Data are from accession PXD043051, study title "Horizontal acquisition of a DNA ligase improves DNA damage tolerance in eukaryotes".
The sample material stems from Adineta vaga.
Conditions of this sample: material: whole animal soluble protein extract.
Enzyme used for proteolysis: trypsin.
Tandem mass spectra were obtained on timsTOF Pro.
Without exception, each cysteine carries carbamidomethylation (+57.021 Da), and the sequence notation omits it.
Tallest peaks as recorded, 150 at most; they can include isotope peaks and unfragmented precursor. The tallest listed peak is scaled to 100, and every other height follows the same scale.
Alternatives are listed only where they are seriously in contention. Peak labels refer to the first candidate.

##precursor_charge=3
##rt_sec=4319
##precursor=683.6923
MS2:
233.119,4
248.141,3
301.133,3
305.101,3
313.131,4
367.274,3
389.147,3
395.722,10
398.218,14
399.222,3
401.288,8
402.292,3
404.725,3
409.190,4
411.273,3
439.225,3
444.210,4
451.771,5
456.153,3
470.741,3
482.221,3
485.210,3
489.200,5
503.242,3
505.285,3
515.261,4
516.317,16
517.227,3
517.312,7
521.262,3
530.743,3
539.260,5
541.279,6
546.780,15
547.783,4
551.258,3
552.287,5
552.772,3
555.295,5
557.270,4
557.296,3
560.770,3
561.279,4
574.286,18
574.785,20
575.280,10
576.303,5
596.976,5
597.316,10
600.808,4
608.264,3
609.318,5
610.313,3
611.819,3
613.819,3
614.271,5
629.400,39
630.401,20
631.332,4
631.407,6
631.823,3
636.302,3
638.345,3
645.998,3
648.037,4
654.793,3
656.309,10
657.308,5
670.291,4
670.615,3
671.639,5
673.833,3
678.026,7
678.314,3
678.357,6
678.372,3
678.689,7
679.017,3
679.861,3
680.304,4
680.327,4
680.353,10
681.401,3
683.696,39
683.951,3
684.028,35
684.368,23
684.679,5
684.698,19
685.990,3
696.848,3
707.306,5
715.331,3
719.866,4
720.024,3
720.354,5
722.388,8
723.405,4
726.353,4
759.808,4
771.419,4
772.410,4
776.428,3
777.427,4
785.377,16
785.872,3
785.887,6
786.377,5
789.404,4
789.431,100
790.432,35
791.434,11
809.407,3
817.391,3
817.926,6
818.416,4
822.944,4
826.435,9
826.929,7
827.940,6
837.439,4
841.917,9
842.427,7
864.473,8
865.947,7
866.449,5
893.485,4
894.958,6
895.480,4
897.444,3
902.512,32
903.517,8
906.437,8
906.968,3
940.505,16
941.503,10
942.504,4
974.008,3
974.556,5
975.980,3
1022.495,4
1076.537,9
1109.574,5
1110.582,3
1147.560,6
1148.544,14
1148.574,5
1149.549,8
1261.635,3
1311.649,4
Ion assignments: 401.288 y3 +ILR | 516.317 y4 +D | 629.400 y5 +L | 789.431 y6 +C | 902.512 y7 +I | 826.435 y15++ | 894.958 y16++ +H | 596.976 y16+++ | 645.998 y17+++ +F | 398.218 b3 +IFH | 248.141 b4++ +P | 609.318 b5 +N | 722.388 b6 +I | 1076.537 b10 | 1147.560 b11 +A | 574.286 b11++ | 771.419 y6-H2O | 772.410 y6-NH3 | 817.926 y15-NH3++ | 818.416 b7-H2O | 678.026 parent-NH3+++ | 683.696 parent+++ | 389.147 int. CLD | 399.222 b3 isotope | 402.292 y3 isotope | 574.785 b11++ isotope | 630.401 y5 isotope | 631.407 y5 2nd isotope | 678.357 parent-NH3+++ isotope | 678.689 parent-NH3+++ 2nd isotope | 679.017 parent-NH3+++ 3rd isotope | 684.028 parent+++ isotope | 684.368 parent+++ 2nd isotope | 684.698 parent+++ 3rd isotope | 790.432 y6 isotope | 791.434 y6 2nd isotope | 903.517 y7 isotope
Possible identities:
* IFHPNINS(-18.01)NGAICLDILR - 75%
Measured neutral mass: 2048.055 Da